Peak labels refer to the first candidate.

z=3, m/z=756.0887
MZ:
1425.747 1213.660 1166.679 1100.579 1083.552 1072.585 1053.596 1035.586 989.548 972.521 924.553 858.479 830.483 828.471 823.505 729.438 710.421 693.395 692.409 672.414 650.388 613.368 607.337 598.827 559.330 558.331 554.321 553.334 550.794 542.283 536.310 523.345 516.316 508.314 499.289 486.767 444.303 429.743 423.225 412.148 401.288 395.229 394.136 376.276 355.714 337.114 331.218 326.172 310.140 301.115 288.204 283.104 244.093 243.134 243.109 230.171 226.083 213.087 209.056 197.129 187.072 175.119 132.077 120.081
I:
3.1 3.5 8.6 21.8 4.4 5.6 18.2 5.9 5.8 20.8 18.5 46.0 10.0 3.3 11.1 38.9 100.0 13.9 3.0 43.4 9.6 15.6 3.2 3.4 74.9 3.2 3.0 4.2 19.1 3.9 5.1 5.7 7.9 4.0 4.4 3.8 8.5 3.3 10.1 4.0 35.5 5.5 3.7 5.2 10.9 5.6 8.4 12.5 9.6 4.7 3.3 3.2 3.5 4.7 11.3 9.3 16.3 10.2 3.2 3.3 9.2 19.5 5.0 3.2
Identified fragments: 175.119 is y(1) +R, 288.204 is y(2) +L, 401.288 is y(3) +L, 516.316 is y(4) +D, 613.368 is y(5) +P, 710.421 is y(6) +P, 355.714 is y(6) 2+, 823.505 is y(7) +L, 924.553 is y(8) +T, 1053.596 is y(9) +E, 1166.679 is y(10) +L, 331.218 is b(1) +[TMT6plex]-T, 444.303 is b(2) +L, 559.330 is b(3) +D, 672.414 is b(4) +L, 729.438 is b(5) +G, 858.479 is b(6) +E, 972.521 is b(7) +N, 1100.579 is b(8) +Q, 1213.660 is b(9) +L, 499.289 is y(4)-NH3, 692.409 is y(6)-H2O, 693.395 is y(6)-NH3, 1035.586 is y(9)-H2O, 1083.552 is b(8)-NH3, 1425.747 is b(11)-H2O, 830.483 is a(6), 1072.585 is a(8), 187.072 is internal-GE, 213.087 is internal-PD, 226.083 is internal-EN-H2O, 243.109 is internal-NQ, 243.134 is internal-LE, 244.093 is internal-EN, 283.104 is internal-GEN-H2O, 301.115 is internal-GEN, 310.140 is internal-PPD, 326.172 is internal-PDL, 423.225 is internal-LPPD, 536.310 is internal-PPDLL, 230.171 is intact tag
Plausible peptides:
#1 [TMT6plex]-TLDLGENQLETLPPDLLR, 99%
Modified residues: a TMT 6/10/11-plex tag on the N-terminus
Chemical formula: C97[13C]4H169N24[15N]O33
Calculated monoisotopic mass: 2265.2419 Da
Precursor mass error: +1.0 ppm
Intensity explained: 86%
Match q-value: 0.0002
Species: Homo sapiens
Residues the ladder does not order: none

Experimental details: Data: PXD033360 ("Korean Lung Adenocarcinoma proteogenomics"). This sample is of Homo sapiens origin. Recorded for this sample: material: lung tissue; clinical group: never-smoker lung adenocarcinoma without EGFR or ALK alteration; extract: tryptic peptides, high-pH reversed-phase fraction, global proteome; fraction: 9. Digestion of the proteins employed trypsin. The instrument in this experiment was Q Exactive; ions were fragmented by HCD.